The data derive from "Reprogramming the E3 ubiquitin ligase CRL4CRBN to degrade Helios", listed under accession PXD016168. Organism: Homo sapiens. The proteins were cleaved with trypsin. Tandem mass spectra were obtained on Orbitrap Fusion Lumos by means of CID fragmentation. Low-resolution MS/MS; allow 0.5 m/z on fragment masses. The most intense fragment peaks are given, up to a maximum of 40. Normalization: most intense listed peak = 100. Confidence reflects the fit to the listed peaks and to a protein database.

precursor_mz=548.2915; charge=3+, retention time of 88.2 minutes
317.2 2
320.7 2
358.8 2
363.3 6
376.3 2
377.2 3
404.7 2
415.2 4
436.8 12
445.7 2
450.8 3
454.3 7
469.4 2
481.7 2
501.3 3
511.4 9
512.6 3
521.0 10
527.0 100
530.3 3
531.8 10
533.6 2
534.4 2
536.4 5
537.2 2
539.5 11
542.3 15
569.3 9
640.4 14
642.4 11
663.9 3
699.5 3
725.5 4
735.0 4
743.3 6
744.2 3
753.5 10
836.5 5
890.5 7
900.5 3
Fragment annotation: 317.2 -> y(3), 320.7 -> y(6)²⁺, 377.2 -> y(7)²⁺, 436.8 -> b(6)-H2O²⁺, 450.8 -> y(8)²⁺, 454.3 -> y(4), 501.3 -> y(9)²⁺, 511.4 -> b(3), 512.6 -> b(3)+i, 542.3 -> precursor-H2O³⁺, 569.3 -> y(5), 640.4 -> y(6), 642.4 -> b(4), 663.9 -> b(10)²⁺, 699.5 -> b(11)²⁺, 725.5 -> b(5)-H2O, 735.0 -> b(12)²⁺, 753.5 -> y(7), 890.5 -> b(6), 900.5 -> y(8)
ID: [+229.1629]-PAIMTM[+15.9949]LADHAAR
Est. probability: 99%
PTMs: a TMT 6/10/11-plex tag on the N-terminus and oxidation on M6
Elemental formula: C67[13C]4H120N19[15N]O20S2
Intensity explained: 41%
Bonds covered: 10 of 12
Source protein: Exportin-1 (XPO1, O14980)
Stretches of unproven order: P1-I3